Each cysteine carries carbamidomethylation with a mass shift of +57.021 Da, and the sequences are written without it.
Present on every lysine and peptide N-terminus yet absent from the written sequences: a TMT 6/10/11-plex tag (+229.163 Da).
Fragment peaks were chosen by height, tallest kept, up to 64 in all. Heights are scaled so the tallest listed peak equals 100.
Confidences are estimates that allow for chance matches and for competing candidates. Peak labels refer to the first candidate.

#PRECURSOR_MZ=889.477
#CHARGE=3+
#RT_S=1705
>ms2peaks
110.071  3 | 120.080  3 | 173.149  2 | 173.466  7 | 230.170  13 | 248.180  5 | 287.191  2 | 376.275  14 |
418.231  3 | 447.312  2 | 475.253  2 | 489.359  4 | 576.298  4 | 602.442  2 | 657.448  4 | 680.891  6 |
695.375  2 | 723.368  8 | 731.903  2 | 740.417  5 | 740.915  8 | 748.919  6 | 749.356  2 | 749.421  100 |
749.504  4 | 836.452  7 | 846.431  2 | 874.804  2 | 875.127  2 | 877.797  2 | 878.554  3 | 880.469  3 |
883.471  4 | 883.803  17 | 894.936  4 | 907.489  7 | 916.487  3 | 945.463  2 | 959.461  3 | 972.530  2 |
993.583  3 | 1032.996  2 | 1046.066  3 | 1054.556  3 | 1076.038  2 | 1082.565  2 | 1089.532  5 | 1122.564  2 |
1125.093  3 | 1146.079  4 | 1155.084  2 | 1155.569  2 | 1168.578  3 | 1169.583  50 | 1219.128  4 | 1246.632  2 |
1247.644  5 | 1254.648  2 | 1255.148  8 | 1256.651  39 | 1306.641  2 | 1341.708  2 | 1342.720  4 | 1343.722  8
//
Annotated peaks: {"imm. H": 110.071, "imm. F": 120.080, "tag ion": 230.170, "b1": 287.191, "y1": 376.275, "b2": 418.231, "b3": 475.253, "y2": 489.359, "b4": 576.298, "y3": 602.442, "y9++": 680.891, "a5": 695.375, "b5": 723.368, "y10-H2O++": 740.417, "y10-H2O++ M+1": 740.915, "y10++": 749.421, "y4": 749.504, "b6": 836.452, "y5": 878.554, "y12++": 880.469, "prec-H2O+++": 883.471, "prec-NH3+++": 883.803, "b14++": 894.936, "b7": 907.489, "b15++": 959.461, "y14++": 972.530, "y6": 993.583, "b16++": 1032.996, "y15++": 1046.066, "b8": 1054.556, "b17++": 1089.532, "y17++": 1125.093, "b18++": 1146.079, "b9": 1169.583, "b10": 1306.641}
Candidate sequences:
  GMGTFIAFDHPNRDEFLIK, probability 0.99
Modified residues: only the fixed ones
Formula: C117[13C]8H190N28[15N]2O32S
Bond coverage: 16 of 18
Species: Chaetomium thermophilum
Observed mass: 2665.409 Da

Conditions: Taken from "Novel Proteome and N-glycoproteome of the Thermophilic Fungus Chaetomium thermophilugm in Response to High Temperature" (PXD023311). Biological source: Thermochaetoides thermophila. Conditions of this sample: strain: CGMCC 3.17990; material: mycelium; medium: CCM medium; time: 3 days growth; temperature: 30, 50 and 55 °C mixed in one TMT set; fraction: 11. Proteolysis: trypsin. Mass spectrometer: Q Exactive Plus. Fragmentation method: HCD.